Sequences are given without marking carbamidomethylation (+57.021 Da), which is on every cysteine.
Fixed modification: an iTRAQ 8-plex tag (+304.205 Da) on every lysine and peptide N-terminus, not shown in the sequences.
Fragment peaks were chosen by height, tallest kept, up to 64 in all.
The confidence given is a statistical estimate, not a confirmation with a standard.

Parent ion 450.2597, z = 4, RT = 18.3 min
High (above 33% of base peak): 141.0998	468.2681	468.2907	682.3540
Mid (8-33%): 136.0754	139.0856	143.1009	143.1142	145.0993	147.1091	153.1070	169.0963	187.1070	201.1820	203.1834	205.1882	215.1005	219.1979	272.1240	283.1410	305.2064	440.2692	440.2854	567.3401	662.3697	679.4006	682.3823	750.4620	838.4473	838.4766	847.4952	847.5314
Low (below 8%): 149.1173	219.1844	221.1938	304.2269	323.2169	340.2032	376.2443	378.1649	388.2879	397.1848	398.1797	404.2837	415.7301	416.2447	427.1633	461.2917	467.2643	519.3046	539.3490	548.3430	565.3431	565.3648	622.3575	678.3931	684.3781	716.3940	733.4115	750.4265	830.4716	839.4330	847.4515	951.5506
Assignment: YVDVGIPANNK
Probability: 0.99
PTMs: only the fixed ones | Mass error: -8.3 ppm | Bond coverage: 8 of 10 | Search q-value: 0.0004 | Precursor neutral mass: 1797.010 Da
What each peak is:
mz,ion
468.2681,b1
682.3823,b3
847.4952,y5
679.4006,y3
136.0754,Y immonium
272.1240,int. DVG
567.3401,b2
283.1410,int. PAN
838.4473,b5
662.3697,y3-NH3
440.2854,a1
415.7301,y5-NH3++
733.4115,y4-NH3
750.4265,y4
951.5506,b6
565.3648,y2
830.4716,y5-NH3
539.3490,a2
548.3430,y2-NH3
340.2032,y3++

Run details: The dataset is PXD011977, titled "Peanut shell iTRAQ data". The specimen is from Arachis hypogaea. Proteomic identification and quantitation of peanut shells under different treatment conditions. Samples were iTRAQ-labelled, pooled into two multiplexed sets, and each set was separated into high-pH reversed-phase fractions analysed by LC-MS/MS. Conditions of this sample: run type: fraction series; material: shell; extract: high-pH reversed-phase peptide fraction; itraq channels: mixed treatment conditions. Proteolysis was carried out with trypsin. The instrument was TripleTOF 5600.